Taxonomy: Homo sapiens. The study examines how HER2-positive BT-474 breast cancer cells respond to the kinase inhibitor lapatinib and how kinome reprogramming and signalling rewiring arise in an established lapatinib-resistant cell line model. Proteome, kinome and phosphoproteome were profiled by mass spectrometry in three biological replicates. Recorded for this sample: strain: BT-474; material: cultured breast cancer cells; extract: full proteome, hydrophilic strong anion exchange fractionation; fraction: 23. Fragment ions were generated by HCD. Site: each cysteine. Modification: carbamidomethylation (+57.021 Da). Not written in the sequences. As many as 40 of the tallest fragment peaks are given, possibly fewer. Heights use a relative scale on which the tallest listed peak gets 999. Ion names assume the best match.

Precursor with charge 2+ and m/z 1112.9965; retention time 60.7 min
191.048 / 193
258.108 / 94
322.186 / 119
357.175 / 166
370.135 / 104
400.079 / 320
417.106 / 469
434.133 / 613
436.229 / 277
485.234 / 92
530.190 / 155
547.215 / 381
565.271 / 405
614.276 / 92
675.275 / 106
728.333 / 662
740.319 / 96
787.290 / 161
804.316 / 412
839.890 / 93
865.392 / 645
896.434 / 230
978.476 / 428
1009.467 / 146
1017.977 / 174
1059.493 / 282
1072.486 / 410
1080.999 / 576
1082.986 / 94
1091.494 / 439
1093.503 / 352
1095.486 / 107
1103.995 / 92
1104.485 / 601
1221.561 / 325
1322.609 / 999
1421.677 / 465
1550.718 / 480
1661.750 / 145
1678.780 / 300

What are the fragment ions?
322.186 y2 +FR
436.229 y3 +N
565.271 y4 +E
728.333 y5 +Y
865.392 y6 +H
978.476 y7 +L
1093.503 y8 +D
1221.561 y9 +Q
1322.609 y10 +T
1421.677 y11 +V
1550.718 y12 +E
1678.780 y13 +Q
839.890 y13++
896.434 y14++ +L
1017.977 y16++ +QD
191.048 b1 +(+43.01)-M(+15.99)
434.133 b3 +QD
547.215 b4 +L
675.275 b5 +Q
804.316 b6 +E
1661.750 y13-NH3
1009.467 y16-NH3++
370.135 b3-CH4SO
417.106 b3-NH3
530.190 b4-NH3
740.319 b6-CH4SO
787.290 b6-NH3
1080.999 prec-CH4SO++
1103.995 prec-H2O++
1104.485 prec-NH3++
258.108 int(QE)
357.175 int(QDL)
485.234 int(QDLQ)

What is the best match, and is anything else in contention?
1. (+43.01)-M(+15.99)QDLQEVTQDLHYENFR: 99%

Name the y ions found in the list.
y2, y3, y4, y5, y6, y7, y8, y9, y10, y11, y12, y13, y14 and y16.